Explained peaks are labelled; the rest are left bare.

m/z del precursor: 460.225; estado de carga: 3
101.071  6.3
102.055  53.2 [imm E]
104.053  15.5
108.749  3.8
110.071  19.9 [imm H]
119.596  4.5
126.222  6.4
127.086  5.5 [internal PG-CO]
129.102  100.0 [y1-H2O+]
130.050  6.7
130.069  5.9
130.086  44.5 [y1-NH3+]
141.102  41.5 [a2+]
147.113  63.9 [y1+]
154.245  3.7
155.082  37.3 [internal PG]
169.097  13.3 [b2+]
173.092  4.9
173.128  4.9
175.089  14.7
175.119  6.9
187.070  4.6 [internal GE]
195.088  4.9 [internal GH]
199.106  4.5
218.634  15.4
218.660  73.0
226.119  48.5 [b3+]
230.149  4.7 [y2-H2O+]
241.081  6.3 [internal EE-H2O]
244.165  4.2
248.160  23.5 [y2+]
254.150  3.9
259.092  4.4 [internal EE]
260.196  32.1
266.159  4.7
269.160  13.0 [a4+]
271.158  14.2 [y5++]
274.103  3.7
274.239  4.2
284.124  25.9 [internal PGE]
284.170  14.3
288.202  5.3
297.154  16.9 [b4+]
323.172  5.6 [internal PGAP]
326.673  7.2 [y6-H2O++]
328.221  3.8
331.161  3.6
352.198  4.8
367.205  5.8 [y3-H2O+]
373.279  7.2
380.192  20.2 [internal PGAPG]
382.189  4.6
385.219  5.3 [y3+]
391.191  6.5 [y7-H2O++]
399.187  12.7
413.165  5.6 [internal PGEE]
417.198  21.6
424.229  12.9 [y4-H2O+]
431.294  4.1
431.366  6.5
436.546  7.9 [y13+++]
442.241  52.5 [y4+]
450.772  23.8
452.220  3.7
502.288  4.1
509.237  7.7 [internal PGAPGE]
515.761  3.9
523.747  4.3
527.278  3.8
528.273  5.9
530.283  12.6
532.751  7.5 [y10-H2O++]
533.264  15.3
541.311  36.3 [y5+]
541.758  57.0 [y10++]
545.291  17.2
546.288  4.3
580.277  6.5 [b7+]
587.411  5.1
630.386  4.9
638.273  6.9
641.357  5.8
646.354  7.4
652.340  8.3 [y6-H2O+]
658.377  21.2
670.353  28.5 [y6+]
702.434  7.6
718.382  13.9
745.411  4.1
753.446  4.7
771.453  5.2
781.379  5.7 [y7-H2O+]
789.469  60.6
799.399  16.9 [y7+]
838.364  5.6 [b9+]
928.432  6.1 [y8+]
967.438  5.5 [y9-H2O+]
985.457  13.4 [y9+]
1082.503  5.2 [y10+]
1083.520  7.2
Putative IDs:
1. APGAPGEEEVGHTK: 99%
Modifications: none
Molecular formula: C58H91N17O22
Monoisotopic mass: 1377.6525 Da
Intensity explained: 61%
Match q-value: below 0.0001
Protein match: CHOp24, isoform A (CHOp24, Q9W4K0)
Location: 123-136
Taxon: Drosophila melanogaster
Observed mass: 1377.653 Da

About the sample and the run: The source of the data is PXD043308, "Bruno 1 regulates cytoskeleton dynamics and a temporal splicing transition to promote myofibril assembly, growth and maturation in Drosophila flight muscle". organism=Drosophila melanogaster. Recorded for this sample: material: flight muscle. Digestion protease: trypsin. Fragmentation by HCD; spectra measured on Q Exactive HF.